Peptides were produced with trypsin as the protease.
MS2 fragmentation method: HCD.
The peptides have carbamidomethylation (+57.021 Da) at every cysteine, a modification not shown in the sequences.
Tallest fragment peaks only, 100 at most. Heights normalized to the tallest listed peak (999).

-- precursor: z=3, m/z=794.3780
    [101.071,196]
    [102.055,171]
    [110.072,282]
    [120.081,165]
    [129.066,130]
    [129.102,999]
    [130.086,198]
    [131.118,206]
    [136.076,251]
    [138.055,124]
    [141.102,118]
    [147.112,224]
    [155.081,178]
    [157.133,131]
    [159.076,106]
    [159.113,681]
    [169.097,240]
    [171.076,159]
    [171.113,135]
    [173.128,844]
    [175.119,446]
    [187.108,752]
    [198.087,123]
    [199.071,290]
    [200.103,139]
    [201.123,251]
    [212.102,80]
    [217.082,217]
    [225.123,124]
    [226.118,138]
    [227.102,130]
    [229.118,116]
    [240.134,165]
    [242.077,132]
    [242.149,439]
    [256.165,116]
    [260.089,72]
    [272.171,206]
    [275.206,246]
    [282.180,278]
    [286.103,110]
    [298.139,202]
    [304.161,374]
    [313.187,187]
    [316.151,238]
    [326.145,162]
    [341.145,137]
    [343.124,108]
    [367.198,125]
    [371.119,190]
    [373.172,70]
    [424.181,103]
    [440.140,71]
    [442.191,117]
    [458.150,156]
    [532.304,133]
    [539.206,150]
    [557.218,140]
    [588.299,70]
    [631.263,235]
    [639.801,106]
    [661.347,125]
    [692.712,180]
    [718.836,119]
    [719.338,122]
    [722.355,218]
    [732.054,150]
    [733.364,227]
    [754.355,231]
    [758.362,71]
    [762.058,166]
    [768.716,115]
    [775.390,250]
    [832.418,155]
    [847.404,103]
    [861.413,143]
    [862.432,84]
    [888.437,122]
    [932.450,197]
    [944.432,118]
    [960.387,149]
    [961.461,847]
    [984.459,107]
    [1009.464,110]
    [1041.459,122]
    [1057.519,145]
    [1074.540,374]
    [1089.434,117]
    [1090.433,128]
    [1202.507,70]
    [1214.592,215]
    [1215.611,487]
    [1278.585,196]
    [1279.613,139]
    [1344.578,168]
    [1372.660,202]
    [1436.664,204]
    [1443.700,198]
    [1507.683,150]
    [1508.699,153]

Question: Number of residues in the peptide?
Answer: The peptide is 23 residues long.

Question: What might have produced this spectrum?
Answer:
1. VSIDGSESVAGTGM[+15.9949]IGENEQEKK: high

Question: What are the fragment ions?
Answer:
101.071: imm(Q)
102.055: imm(E)
129.102: y_1-H2O
130.086: y_1-NH3
147.112: y_1
159.113: a_2
169.097: b_2-H2O
187.108: b_2
242.077: int(DGS-H2O)
260.089: int(DGS)
275.206: y_2
282.180: b_3-H2O
298.139: int(SID-H2O)
316.151: int(SID)
373.172: int(SIDG)
532.304: y_4
639.801: y_11++
661.347: y_5
718.836: y_13++
719.338: y_13++ iso1
722.355: y_14-CH4SO++
754.355: y_14++
758.362: y_6-NH3
775.390: y_6
847.404: y_16++
944.432: y_8-NH3
961.461: y_8
984.459: b_11-H2O
1009.464: y_20-CH4SO++
1041.459: y_20++
1057.519: y_9-NH3
1074.540: y_9
1214.592: y_11-CH4SO
1278.585: y_11
1372.660: y_13-CH4SO
1436.664: y_13
1443.700: y_14-CH4SO
1507.683: y_14
1508.699: y_14 iso1

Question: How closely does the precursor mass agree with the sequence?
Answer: The calculated value is m/z 794.3761, and the resulting error is +2.4 ppm.

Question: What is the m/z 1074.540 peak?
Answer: Peak at m/z 1074.540, assigned y_9: the last 9 residues (IGENEQEKK), charge 1+.